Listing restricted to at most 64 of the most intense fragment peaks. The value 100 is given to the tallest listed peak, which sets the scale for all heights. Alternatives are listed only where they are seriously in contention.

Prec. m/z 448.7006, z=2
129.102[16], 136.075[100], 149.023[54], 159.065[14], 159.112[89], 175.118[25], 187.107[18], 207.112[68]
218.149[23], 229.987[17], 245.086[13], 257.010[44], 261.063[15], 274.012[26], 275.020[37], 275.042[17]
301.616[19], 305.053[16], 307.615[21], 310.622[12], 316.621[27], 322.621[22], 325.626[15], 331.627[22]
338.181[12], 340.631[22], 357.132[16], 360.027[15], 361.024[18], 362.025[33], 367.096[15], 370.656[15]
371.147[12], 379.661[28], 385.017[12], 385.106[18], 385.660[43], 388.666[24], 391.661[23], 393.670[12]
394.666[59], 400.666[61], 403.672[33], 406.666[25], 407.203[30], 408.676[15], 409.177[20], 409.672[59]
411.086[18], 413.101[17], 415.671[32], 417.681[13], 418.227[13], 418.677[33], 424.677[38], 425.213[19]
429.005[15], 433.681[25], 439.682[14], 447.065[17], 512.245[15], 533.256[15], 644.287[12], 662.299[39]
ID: AYEDAEAK
Confidence: confident, 99%
Modifications: none; Formula: C38H57N9O16; Intensity explained: 17%; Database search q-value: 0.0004; Observed mass: 895.387 Da; Order taken from the database: A1-Y2, A5-E6, A7-K8
Annotated peaks: y(1)-H2O+ (129.102), imm(Y) (136.075), a(2)+ (207.112), y(2)+ (218.149), y(4)+ (418.227), y(5)+ (533.256), y(6)-H2O+ (644.287), y(6)+ (662.299)

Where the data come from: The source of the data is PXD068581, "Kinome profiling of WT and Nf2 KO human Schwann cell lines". Organism of origin: Homo sapiens. Recorded for this sample: strain: hTERT ipn02.3 2lambda Schwann cell line; material: cultured Schwann cells; genotype: NF2 knockout; clone: NF2 knockout clone 3; medium: DMEM with 10% fetal bovine serum; extract: multiplexed kinase inhibitor bead (MIB) enrichment. Proteins were proteolysed with trypsin. Precursors were fragmented using HCD; instrument: Q Exactive HF.